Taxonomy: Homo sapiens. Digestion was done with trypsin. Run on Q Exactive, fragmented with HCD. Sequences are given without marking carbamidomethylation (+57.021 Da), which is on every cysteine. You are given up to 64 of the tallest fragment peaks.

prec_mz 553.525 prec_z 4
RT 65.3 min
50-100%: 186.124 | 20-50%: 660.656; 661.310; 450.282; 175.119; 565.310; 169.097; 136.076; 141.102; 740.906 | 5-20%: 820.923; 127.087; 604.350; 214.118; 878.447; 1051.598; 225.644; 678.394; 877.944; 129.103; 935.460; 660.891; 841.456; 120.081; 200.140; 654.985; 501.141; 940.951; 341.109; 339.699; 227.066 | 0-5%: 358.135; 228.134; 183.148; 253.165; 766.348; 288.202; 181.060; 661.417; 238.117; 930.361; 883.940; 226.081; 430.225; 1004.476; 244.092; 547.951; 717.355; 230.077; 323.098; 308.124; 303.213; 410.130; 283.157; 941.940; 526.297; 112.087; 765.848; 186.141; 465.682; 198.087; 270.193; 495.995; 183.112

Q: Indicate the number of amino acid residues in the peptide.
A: Residue count: 17.

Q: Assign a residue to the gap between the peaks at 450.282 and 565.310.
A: Spacing 115.028 -> aspartate (D), residue mass 115.027.

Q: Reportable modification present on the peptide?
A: No modification to report.

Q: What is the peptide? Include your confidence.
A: NVQDNCCLRPLYIDFKR, 0.99

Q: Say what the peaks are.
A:
imm(R-17) 112.087
imm(F) 120.081
imm(Y) 136.076
y1 175.119
a2 186.124
internal VQ-28 200.140
b2 214.118
y3^2 225.644
internal VQ 228.134
internal DN 230.077
internal QD 244.092
internal LR 270.193
y4^2 283.157
y2 303.213
y5^2 339.699
internal QDN 358.135
internal CLR 430.225
y3 450.282
y8^2 526.297
y4 565.310
y9^2 604.350
y10^2 660.891
y5 678.394
y11^2 740.906
y12^2 820.923
y6 841.456
y13^2 877.944
y13^2 isotope 878.447
y14^2 935.460
y8 1051.598

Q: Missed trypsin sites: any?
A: Missed cleavage count: 1; located after K16.

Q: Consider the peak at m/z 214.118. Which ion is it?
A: m/z: 214.118 | Ion: b2 | Description: the first 2 residues (NV), charge 1+

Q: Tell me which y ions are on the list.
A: y1, y2, y3, y4, y5, y6, y8, y9, y10, y11, y12, y13 and y14.

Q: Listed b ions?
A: b2.